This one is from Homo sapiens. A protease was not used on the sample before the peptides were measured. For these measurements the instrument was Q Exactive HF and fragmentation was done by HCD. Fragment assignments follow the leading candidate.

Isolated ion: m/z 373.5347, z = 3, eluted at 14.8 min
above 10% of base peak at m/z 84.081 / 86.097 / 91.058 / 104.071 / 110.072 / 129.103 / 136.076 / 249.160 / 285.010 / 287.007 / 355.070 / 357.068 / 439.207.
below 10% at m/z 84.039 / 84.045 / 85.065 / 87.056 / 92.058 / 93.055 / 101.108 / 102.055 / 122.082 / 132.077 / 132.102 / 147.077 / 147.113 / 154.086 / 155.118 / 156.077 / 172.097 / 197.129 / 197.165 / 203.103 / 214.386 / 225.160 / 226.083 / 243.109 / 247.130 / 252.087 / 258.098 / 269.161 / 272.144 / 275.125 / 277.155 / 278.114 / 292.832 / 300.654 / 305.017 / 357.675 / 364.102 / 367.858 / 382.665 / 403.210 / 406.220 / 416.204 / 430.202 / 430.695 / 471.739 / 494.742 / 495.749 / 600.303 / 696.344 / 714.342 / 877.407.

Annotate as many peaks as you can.
  84.08 imm K-NH3
  86.10 imm L/I
  87.06 imm N
  101.11 a1
  110.07 imm H
  132.10 y1
  136.08 imm Y
  225.16 b2-NH3
  269.16 y2
  272.14 y4++
  300.65 y5++
  357.68 y6++
  367.86 prec-NH3+++
  406.22 y3
  430.70 y7-NH3++
  439.21 y7++
  495.75 y8++
  600.30 y5
  696.34 b6-NH3
  714.34 y6
  877.41 y7

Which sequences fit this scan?
* KLYNGHHHL (secure)